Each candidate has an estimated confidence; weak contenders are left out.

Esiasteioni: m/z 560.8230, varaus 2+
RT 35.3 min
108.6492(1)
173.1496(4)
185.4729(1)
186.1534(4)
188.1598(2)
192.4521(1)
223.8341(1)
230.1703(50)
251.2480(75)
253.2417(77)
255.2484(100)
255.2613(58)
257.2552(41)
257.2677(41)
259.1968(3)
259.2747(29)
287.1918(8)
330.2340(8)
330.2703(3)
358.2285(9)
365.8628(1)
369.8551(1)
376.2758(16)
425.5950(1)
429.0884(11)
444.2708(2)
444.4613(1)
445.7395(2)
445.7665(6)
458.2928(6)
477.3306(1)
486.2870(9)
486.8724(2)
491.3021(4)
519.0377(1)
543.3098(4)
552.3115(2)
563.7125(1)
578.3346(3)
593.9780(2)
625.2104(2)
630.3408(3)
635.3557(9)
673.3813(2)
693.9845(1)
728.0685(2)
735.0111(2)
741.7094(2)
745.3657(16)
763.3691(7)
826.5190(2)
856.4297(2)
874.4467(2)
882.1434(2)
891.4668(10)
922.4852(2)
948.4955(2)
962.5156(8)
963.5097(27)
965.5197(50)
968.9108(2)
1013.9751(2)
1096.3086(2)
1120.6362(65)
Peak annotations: 376.28 y1, 491.30 y2, 578.33 y3, 635.36 y4, 287.19 b1, 358.23 b2, 486.29 b3, 543.31 b4, 630.34 b5, 745.37 b6, 259.20 a1, 330.23 a2, 458.29 a3, 552.31 p-NH3++, 1120.64 p, 230.17 intact tag
Potential peptides:
- [+229.1629]-GAQGSDK[+229.1629] | 90%
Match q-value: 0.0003

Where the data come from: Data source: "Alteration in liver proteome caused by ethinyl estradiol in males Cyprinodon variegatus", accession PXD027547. Taxonomy: Cyprinodon variegatus. Sample details: run type: fraction series; material: liver; sex: male; TMT mix: 5 ethinyl estradiol 100 ng/L pools and 5 solvent control (DMSO) pools; time: 7 days exposure. Digestion was done with trypsin. The experiment used LTQ Orbitrap Elite as its mass spectrometer.